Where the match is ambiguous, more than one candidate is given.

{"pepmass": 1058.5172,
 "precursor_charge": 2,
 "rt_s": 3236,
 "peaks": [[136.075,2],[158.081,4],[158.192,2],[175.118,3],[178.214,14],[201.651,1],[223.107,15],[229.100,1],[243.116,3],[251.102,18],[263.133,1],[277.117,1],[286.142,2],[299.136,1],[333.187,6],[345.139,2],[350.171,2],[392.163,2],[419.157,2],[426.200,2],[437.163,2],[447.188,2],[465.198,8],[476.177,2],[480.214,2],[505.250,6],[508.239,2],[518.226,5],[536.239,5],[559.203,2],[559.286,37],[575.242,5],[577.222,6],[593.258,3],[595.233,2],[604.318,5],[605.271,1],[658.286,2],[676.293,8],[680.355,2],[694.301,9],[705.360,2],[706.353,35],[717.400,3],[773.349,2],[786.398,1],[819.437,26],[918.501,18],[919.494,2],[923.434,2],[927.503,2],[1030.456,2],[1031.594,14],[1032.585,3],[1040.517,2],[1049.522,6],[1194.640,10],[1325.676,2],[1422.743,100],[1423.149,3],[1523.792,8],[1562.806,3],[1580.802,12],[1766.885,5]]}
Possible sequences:
#1 SYVDAGTPMYLVIFPEGTR (90%)
Modifications: none | Monoisotopic mass: 2115.0347 Da | Mass error: -7.0 ppm | Matched intensity: 86% | Cleavages seen: 15 of 18 | Precursor neutral mass: 2115.020 Da | Peptide ends: one end was not made by the enzyme | Order not fixed by the main ion series: S1-Y2, P15-E16, G17-T18
Annotated peaks: y12 = 1422.743; y5 = 559.286; y6 = 706.353; y7 = 819.437; b2 = 251.102; y8 = 918.501; a2 = 223.107; y9 = 1031.594; y14 = 1580.802; y10 = 1194.640; b7 = 694.301; b7-H2O = 676.293; y13 = 1523.792; b4 = 465.198; internal PMYL = 505.250; y3 = 333.187; p-H2O^2 = 1049.522; y16 = 1766.885; internal PMYLV = 604.318; b5 = 536.239; b5-H2O = 518.226; b6-H2O = 575.242; b6 = 593.258; y14-H2O = 1562.806; y1 = 175.118; y9 M+1 = 1032.585; internal PMYLVI = 717.400; y8 M+1 = 919.494; y11 = 1325.676; b4-H2O = 447.188; internal VDA = 286.142; immonium Y = 136.075; b3 = 350.171; a5 = 508.239; internal PMY = 392.163; internal DAGT = 345.139; b8-H2O = 773.349; internal PM = 229.100

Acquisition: Sample conditions: run type: standard; material: synthetic tryptic peptide pool. The mass spectrometer used was Orbitrap Fusion ETD, with HCD as the fragmentation method. Source: synthetic peptides.